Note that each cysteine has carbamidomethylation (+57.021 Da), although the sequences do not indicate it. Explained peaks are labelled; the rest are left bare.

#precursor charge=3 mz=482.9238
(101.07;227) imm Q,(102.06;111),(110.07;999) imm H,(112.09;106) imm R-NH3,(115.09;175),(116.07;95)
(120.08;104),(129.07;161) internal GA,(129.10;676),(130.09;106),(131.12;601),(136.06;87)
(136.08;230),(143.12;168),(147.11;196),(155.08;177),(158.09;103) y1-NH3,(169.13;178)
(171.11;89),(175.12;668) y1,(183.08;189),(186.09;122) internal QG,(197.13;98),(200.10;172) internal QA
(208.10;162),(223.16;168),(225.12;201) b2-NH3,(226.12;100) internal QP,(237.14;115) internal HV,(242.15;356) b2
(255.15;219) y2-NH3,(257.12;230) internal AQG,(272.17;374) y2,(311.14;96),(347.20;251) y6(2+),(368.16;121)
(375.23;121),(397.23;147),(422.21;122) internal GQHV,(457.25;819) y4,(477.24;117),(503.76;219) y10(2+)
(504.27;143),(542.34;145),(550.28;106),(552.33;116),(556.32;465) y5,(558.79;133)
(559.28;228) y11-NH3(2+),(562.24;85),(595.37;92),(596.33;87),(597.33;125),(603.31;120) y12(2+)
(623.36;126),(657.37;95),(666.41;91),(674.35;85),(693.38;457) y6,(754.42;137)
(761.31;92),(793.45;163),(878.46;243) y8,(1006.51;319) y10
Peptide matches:
1. LQAQGAGQHVGQPR (99%)
Theoretical neutral mass: 1445.7488 Da
Error: +0.6 ppm
Share of listed intensity explained: 55%
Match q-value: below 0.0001
From protein: Calcium-binding mitochondrial carrier protein Aralar2 (NCU08941, Q1K6S1)
Protein positions: 119-132
Neutral mass: 1445.750 Da
Order not shown by the fragments: L1-Q2, A3-Q4, G5-A6, G7-Q8, G11-Q12

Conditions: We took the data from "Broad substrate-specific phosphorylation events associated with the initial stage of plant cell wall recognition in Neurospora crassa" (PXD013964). The sample was taken from Neurospora crassa. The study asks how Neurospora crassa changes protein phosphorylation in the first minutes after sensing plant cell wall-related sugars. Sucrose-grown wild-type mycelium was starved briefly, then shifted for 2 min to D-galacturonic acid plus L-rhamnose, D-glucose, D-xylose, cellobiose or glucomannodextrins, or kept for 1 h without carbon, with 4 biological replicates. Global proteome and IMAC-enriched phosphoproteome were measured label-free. Conditions of this sample: strain: FGSC 2489; genotype: wild type; medium: Vogel's salts, pre-grown on 2% sucrose; treatment: cellobiose; dose: 0.5%; time: 2 minute. The protein sample was treated with trypsin for digestion. Analysis was carried out on Q Exactive.